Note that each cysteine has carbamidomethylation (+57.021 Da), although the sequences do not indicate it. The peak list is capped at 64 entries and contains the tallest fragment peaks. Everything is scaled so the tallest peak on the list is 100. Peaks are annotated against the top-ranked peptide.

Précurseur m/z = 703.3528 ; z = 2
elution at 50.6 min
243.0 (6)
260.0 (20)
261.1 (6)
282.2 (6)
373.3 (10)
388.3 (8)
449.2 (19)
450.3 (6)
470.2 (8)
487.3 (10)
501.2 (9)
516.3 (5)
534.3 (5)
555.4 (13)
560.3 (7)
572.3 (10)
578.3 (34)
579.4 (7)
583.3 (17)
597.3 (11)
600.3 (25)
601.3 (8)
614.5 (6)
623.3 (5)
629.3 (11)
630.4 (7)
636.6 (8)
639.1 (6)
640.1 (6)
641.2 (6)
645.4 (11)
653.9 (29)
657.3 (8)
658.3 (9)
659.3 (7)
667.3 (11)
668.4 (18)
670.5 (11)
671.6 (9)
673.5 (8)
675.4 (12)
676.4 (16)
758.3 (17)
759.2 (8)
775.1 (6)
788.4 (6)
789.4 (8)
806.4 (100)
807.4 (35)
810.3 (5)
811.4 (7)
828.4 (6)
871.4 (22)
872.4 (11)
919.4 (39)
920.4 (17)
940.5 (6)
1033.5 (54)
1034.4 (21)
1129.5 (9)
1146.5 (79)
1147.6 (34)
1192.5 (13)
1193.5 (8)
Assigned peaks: 261.1 is y2 +NK, 449.2 is y4 +ST, 578.3 is y5 +E, 806.4 is y7 +LD, 919.4 is y8 +L, 1033.5 is y9 +N, 1146.5 is y10 +L, 653.9 is y11++ +C, 260.0 is b2 +VC, 373.3 is b3 +L, 487.3 is b4 +N, 600.3 is b5 +L, 828.4 is b7 +LD, 560.3 is y5-H2O, 675.4 is y6-H2O, 788.4 is y7-H2O, 789.4 is y7-NH3, 1129.5 is y10-NH3, 470.2 is b4-NH3, 583.3 is b5-NH3, 810.3 is b7-H2O, 811.4 is b7-NH3, 940.5 is b8-NH3, 572.3 is a5, 450.3 is y4 isotope, 579.4 is y5 isotope, 601.3 is b5 isotope, 807.4 is y7 isotope, 920.4 is y8 isotope, 1034.4 is y9 isotope, 1147.6 is y10 isotope
Best candidate: VCLNLLDESTNK
Est. probability: 0.99
Could also be: none
Molecular formula: C58H100N16O22S
Monoisotopic mass: 1404.6919 Da
Precursor mass error: -0.6 ppm
Share of listed intensity explained: 68%
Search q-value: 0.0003
Protein: Uncharacterized protein (TCDM_08062, V5D922)

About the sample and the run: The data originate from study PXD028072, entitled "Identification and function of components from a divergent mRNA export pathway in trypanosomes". Sample species: Trypanosoma cruzi Dm28c. The sample: strain: Dm28c; treatment: pull-down bait TcSub2. The protease used was trypsin. For these measurements the instrument was LTQ Orbitrap XL ETD. Fragments were measured at unit resolution, so match them within 0.5 m/z.